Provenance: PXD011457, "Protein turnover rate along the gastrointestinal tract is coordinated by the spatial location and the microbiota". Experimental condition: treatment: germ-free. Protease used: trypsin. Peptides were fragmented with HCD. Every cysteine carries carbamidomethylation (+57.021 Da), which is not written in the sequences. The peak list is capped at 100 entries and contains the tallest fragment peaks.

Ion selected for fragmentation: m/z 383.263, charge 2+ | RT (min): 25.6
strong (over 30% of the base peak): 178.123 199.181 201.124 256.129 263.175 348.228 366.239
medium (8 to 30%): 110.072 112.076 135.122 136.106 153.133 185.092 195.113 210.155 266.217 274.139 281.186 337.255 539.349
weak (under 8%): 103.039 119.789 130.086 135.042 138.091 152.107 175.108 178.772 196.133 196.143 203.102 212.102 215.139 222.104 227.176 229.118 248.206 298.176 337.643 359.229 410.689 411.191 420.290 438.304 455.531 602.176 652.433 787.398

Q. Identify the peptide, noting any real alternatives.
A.
1. LITTALK[Label:13C(6)] (highly likely)

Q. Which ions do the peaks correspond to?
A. 135.122 y1-H2O; 136.106 y1-NH3; 153.133 y1; 199.181 a2; 227.176 b2; 248.206 y2-H2O; 256.129 int(TTA-H2O); 266.217 y2; 274.139 int(TTA); 337.255 y3; 420.290 y4-H2O; 438.304 y4; 539.349 y5; 652.433 y6

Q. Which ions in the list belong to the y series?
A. y1, y2, y3, y4, y5 and y6.

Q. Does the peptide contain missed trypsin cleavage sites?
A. None present.

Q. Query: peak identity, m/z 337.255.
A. The peak at m/z 337.255 is the ion y3, which here means the last 3 residues (ALK), charge 1+.

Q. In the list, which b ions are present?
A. b2.